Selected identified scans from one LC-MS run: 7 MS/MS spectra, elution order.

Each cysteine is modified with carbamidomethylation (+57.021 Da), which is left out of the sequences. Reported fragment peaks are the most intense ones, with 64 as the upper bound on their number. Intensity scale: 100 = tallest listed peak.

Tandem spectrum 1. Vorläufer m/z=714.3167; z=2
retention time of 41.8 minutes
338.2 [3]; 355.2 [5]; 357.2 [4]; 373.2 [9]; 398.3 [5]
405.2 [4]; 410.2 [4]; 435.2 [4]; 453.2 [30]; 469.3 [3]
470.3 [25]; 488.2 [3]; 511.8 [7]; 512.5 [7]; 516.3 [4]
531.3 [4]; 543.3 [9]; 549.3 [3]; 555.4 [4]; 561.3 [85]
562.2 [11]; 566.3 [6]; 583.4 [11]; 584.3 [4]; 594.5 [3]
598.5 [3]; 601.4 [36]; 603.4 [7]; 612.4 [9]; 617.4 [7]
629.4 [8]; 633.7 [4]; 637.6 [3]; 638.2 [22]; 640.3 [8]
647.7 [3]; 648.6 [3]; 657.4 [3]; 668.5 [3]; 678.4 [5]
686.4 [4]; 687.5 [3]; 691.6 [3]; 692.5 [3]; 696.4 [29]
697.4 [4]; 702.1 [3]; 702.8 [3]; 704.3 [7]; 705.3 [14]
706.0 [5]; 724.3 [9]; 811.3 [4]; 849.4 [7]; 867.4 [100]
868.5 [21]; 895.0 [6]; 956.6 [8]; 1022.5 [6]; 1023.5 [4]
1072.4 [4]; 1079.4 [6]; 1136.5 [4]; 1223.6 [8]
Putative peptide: AGVKCTSYPDGSW
Reliability: very high
Interpreted peaks: b4-H2O = 338.2, a5 = 488.2, b5 = 516.3, y5-H2O = 543.3, y5 = 561.3, y5 isotope = 562.2, b12++ = 612.4, b6 = 617.4, b7-H2O = 686.4, b7 = 704.3, prec-H2O++ = 705.3, y6 = 724.3, y7 = 811.3, b8-H2O = 849.4, b8 = 867.4, b8 isotope = 868.5, y9 = 1072.4, b10 = 1079.4, b11 = 1136.5, b12 = 1223.6

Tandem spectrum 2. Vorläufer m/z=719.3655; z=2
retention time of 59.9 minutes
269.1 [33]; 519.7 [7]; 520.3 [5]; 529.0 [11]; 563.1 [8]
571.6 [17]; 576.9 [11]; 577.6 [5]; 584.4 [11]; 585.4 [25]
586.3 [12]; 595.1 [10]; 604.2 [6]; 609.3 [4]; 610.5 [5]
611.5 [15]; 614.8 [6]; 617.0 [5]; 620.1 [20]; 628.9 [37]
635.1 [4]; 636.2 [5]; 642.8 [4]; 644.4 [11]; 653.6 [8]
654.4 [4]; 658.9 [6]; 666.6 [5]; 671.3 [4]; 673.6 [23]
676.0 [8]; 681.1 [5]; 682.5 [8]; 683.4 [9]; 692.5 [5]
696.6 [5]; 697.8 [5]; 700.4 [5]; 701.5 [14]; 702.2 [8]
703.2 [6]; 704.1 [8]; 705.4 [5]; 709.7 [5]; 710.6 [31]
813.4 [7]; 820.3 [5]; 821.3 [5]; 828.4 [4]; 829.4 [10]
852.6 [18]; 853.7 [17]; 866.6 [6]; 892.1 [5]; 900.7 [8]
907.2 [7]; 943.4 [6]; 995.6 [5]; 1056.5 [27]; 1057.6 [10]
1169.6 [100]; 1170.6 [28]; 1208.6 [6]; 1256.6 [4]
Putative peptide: TKQDLNENLISY
Reliability: very high
Interpreted peaks: y2 = 269.1, b9++ = 529.0, b10++ = 585.4, b5 = 586.3, y5 = 609.3, b11++ = 628.9, b6-NH3 = 683.4, b6 = 700.4, prec-H2O++ = 710.6, b7 = 829.4, b8 = 943.4, b9 = 1056.5, b9 isotope = 1057.6, b10 = 1169.6, b10 isotope = 1170.6, y10 = 1208.6, b11 = 1256.6

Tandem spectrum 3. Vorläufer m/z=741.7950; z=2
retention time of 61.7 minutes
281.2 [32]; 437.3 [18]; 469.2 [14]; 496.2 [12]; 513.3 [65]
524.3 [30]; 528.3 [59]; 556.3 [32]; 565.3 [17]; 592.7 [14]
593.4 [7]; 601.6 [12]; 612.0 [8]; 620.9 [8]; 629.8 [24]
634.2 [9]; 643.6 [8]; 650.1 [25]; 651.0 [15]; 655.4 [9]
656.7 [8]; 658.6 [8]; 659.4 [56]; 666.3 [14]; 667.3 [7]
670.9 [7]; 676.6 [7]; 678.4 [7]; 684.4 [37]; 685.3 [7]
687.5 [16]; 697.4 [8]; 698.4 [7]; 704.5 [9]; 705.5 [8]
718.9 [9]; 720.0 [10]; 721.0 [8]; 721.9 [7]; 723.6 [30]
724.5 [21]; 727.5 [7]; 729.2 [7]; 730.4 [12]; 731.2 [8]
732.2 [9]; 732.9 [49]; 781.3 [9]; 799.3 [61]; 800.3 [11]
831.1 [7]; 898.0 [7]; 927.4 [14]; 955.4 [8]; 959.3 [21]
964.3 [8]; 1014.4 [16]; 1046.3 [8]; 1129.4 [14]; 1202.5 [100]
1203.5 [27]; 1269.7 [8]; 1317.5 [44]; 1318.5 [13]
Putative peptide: (pyro)-QLEDSQDCSRDF
Reliability: very high
Interpreted peaks: y2 = 281.2, y3 = 437.3, b4 = 469.2, y4 = 524.3, a5 = 528.3, b5 = 556.3, y9++ = 565.3, y10-H2O++ = 620.9, y10++ = 629.8, b11++ = 659.4, b6-H2O or y5-H2O = 666.3, y5 or b6 = 684.4, prec-H2O++ = 732.9, b7-H2O or y6-H2O = 781.3, y6 = 799.3, y6 isotope = 800.3, y7 = 927.4, b8 = 959.3, y8 = 1014.4, b9 = 1046.3, y9 = 1129.4, b10 = 1202.5, b10 isotope = 1203.5, b11 = 1317.5, b11 isotope = 1318.5

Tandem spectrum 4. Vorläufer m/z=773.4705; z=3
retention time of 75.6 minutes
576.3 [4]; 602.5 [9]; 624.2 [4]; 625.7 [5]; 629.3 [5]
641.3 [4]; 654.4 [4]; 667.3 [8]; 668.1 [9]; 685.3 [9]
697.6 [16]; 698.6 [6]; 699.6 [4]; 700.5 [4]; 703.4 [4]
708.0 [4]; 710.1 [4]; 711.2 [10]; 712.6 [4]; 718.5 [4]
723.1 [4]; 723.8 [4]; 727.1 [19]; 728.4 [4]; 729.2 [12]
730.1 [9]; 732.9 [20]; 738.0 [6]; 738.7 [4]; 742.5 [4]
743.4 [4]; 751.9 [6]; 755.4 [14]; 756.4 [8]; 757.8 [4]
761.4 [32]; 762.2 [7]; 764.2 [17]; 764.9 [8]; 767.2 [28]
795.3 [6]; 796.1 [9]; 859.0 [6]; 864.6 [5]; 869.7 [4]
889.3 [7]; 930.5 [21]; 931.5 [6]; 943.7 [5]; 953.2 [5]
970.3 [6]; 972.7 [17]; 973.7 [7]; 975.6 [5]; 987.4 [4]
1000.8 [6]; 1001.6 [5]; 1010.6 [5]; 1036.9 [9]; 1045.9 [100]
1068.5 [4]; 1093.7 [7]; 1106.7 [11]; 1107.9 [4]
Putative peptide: RNILKEKGIVVGIKLDQGGAPL
Reliability: very high
Interpreted peaks: b20+++ = 697.6, b13++ = 711.2, b18-H2O++ = 972.7, b20-H2O++ = 1036.9, b20++ = 1045.9, y11 = 1068.5

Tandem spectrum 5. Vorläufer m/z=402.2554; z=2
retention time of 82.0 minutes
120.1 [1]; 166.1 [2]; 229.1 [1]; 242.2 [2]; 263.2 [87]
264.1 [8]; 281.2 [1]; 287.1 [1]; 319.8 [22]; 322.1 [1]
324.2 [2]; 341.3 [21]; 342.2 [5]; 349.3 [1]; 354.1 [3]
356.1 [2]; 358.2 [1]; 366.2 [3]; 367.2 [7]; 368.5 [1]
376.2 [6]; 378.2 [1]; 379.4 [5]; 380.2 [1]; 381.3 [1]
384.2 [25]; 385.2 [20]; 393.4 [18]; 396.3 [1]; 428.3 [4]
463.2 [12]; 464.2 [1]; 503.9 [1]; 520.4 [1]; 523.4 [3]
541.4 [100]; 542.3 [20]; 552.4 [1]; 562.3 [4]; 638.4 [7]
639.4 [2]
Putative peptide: KLVSLPF
Reliability: very high
Interpreted peaks: y1 = 166.1, b2 = 242.2, y2 = 263.2, b6++ = 319.8, b3 = 341.3, y3 = 376.2, prec-H2O++ = 393.4, b4 = 428.3, y4 = 463.2, y4 isotope = 464.2, b5-H2O = 523.4, b5 = 541.4, b5 isotope = 542.3, y5 = 562.3, b6 = 638.4, b6 isotope = 639.4

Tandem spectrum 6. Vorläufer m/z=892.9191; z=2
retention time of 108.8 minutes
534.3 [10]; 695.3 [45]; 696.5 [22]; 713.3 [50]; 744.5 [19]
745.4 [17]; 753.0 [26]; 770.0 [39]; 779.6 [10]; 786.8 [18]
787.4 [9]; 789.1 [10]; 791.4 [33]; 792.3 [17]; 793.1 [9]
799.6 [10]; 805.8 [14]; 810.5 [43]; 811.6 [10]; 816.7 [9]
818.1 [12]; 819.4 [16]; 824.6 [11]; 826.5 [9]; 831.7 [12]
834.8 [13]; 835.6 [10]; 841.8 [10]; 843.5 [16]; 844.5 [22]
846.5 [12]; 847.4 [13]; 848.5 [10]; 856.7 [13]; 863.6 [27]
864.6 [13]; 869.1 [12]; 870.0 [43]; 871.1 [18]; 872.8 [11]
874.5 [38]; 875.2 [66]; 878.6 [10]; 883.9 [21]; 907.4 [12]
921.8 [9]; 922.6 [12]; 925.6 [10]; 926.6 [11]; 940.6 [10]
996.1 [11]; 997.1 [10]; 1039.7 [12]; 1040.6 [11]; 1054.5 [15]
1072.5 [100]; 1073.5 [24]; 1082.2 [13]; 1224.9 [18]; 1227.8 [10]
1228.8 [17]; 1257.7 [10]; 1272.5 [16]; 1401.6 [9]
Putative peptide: VFHESIPEWEHLDF
Reliability: very high
Interpreted peaks: b6-H2O = 695.3, b6-H2O isotope = 696.5, b6 = 713.3, y12++ = 770.0, b7 = 810.5, b7 isotope = 811.6, y13++ = 843.5, y6 = 846.5, prec-H2O++ = 883.9, y8 = 1072.5, y8 isotope = 1073.5, y10 = 1272.5, y11 = 1401.6

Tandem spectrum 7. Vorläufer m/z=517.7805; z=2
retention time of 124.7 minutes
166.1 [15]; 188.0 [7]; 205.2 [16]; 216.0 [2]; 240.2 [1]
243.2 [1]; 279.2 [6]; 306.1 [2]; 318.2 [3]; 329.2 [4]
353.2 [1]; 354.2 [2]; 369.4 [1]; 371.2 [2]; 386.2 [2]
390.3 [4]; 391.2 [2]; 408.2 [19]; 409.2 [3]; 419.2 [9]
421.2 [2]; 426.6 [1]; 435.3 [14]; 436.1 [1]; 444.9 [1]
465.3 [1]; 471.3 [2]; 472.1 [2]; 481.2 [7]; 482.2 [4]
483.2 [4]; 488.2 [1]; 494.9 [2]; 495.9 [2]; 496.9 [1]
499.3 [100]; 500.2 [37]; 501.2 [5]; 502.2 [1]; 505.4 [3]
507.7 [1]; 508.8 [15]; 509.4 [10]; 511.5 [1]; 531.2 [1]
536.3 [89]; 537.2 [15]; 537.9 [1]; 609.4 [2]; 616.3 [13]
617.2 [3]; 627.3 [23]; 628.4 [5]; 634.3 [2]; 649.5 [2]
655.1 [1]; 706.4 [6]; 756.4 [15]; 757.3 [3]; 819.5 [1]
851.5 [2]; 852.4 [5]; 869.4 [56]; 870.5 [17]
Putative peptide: SQLGLQELF
Reliability: very high
Interpreted peaks: y1 = 166.1, a2 = 188.0, y2 = 279.2, b3 = 329.2, y3-H2O = 390.3, y3 = 408.2, y3 isotope = 409.2, b5-H2O = 481.2, b5 = 499.3, b5 isotope = 500.2, prec-H2O++ = 508.8, y4 = 536.3, y4 isotope = 537.2, b6 = 627.3, b6 isotope = 628.4, y6 = 706.4, b7 = 756.4, b7 isotope = 757.3, b8-H2O = 851.5, b8-NH3 = 852.4, b8 = 869.4, b8 isotope = 870.5

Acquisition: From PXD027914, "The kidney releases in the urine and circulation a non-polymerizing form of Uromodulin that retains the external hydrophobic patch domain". Source organism: Homo sapiens. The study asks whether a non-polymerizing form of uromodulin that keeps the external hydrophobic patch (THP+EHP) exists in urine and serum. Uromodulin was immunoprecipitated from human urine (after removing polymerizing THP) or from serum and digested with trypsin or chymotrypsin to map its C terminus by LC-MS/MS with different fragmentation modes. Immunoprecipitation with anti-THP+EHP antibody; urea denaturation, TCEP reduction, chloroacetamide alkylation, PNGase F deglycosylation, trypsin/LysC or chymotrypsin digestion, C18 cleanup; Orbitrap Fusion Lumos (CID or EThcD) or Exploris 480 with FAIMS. The digesting enzyme was chymotrypsin. Fragmentation used: CID. Fragment masses are of low resolution, good to about 0.5 m/z.